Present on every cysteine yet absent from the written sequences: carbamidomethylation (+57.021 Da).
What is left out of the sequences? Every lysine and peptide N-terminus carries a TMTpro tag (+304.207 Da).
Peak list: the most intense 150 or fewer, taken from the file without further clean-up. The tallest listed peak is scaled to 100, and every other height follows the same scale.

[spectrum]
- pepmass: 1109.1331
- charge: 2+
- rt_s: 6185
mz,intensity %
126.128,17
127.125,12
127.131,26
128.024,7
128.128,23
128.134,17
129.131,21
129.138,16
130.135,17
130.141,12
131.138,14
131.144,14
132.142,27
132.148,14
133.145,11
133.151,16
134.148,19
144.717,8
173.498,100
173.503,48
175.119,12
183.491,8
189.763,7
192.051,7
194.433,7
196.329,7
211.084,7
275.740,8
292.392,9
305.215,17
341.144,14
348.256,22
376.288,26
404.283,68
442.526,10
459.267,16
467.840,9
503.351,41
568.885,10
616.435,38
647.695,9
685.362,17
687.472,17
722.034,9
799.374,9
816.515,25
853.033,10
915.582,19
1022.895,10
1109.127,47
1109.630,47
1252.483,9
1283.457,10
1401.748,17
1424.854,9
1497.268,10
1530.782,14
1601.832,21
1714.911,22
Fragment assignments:
126.128: reporter ion
127.125: reporter ion
127.131: reporter ion
128.128: reporter ion
128.134: reporter ion
129.131: reporter ion
129.138: reporter ion
130.135: reporter ion
130.141: reporter ion
131.138: reporter ion
131.144: reporter ion
132.142: reporter ion
132.148: reporter ion
133.145: reporter ion
133.151: reporter ion
134.148: reporter ion
175.119: y1
305.215: tag ion
341.144: internal-PEN
376.288: a1
404.283: b1
459.267: y4
503.351: b2
616.435: b3
685.362: y6
687.472: b4
816.515: b5
915.582: b6
1109.127: precursor++
1109.630: precursor++ isotope
1401.748: y13
1530.782: y14
1601.832: y15
1714.911: y16
What it could be:
* VVLAEVIQAFSAPENAVR: 0.99
Theoretical neutral mass: 2216.2490 Da
Mass error: +1.2 ppm
Bonds covered: 9 of 17
Residues the ladder does not order: I7-A12, P13-E14, N15-V17

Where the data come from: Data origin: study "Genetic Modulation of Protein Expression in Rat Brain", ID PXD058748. The biological material was derived from Rattus norvegicus. Recorded for this sample: material: whole brain. enzyme=trypsin. The spectra come from Orbitrap Fusion, and fragmentation was by HCD.